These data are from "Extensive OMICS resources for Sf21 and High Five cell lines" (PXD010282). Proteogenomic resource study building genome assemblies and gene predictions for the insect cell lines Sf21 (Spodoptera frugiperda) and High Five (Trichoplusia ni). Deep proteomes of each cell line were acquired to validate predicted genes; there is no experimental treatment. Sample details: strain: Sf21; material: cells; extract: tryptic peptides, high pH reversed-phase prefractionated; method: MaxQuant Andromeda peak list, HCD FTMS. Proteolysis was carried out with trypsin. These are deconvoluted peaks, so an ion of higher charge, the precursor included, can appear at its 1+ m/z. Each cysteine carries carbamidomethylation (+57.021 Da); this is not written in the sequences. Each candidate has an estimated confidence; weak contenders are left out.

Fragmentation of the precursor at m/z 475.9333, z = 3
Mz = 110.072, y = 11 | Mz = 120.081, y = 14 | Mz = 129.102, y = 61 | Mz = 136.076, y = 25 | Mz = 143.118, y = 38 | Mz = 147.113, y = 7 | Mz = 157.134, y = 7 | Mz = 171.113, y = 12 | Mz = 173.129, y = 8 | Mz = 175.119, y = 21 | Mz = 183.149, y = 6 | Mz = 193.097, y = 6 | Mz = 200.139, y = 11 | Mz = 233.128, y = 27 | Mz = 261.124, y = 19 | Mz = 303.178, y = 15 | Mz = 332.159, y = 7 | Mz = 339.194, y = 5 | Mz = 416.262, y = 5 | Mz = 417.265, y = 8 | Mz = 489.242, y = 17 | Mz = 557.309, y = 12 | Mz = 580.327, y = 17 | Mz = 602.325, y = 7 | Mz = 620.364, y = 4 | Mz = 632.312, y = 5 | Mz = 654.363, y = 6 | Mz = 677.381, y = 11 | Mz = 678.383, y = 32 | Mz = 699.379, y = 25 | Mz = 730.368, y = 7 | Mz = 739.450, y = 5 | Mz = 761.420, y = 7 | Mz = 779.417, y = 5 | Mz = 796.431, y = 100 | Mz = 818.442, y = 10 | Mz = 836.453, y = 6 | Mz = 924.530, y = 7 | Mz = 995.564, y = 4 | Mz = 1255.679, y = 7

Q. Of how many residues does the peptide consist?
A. 13 residues long.

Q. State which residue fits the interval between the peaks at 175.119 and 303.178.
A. Gap: 128.059 | Match: glutamine (Q) | Residue mass: 128.059

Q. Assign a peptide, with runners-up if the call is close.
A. GIPYAKPPIGEQR
Reliability: secure
Competing matches: n/a

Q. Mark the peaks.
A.
immonium Y	136.076
a2	143.118
b2	171.113
y1	175.119
int. AK	200.139
int. PY-CO	233.128
int. PY	261.124
y2	303.178
int. PYA	332.159
y4	489.242
int. PYAKP	557.309
y5	602.325
int. PYAKPP	654.363
y6	699.379
y7	796.431
y8	924.530
y9	995.564
y11	1255.679

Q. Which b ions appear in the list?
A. b2.

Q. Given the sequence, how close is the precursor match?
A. m/z (calc) = 475.9331; error = +0.3 ppm.